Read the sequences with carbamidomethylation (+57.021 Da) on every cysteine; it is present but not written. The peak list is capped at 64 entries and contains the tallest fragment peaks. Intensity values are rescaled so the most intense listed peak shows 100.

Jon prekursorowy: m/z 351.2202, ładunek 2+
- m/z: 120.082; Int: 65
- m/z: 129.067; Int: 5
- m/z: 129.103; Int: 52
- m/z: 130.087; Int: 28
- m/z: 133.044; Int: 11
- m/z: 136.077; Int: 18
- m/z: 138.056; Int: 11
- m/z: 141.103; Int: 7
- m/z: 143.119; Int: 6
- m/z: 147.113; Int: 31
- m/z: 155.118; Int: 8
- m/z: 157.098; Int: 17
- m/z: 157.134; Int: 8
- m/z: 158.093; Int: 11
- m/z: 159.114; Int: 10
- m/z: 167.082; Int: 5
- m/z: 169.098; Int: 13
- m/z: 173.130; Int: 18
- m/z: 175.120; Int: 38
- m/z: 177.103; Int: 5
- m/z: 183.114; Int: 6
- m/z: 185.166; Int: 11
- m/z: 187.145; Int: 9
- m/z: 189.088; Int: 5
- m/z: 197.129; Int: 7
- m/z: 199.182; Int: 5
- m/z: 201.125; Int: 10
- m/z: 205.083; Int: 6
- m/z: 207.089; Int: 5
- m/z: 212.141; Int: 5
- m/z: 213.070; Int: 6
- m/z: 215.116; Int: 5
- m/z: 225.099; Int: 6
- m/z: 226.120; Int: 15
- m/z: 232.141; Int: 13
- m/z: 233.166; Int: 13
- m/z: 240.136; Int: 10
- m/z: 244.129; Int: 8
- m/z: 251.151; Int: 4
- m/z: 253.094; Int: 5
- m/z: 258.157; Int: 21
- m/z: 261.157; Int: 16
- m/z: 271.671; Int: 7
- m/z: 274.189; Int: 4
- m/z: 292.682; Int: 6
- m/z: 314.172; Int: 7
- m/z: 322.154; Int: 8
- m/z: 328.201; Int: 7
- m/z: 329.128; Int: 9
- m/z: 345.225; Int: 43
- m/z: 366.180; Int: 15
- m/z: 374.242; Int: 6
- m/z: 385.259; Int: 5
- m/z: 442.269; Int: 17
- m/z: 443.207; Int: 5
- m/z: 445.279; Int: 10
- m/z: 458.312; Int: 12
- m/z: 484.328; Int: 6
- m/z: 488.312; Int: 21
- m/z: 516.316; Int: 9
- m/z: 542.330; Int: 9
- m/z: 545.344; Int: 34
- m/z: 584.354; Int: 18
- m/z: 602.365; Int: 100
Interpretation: VGSIIGR, 99%
PTMs: none | Chemical formula: C30H56N10O9 | Theoretical neutral mass: 700.4232 Da | Mass error: +3.8 ppm | Explained intensity: 45% | Cleavages seen: 6 of 6 | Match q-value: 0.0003 | Neutral mass: 700.426 Da
Fragment matches: 129.10 -> a2, 157.10 -> b2, 158.09 -> y1-NH3, 173.13 -> internal SI-CO, 175.12 -> y1, 183.11 -> internal SI-H2O, 201.13 -> internal SI, 215.12 -> y2-NH3, 226.12 -> b3-H2O, 232.14 -> y2, 244.13 -> b3, 292.68 -> y6-H2O++, 328.20 -> y3-NH3, 345.23 -> y3, 458.31 -> y4, 545.34 -> y5, 584.35 -> y6-H2O, 602.37 -> y6

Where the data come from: The material is from Arabidopsis thaliana. Sample details: strain: Col-0; genotype: wild type; material: seedlings (cotyledons); treatment: lincomycin; time: 6 days after sowing; extract: soluble protein fraction. Digestion was done with trypsin. MS instrument: Q Exactive.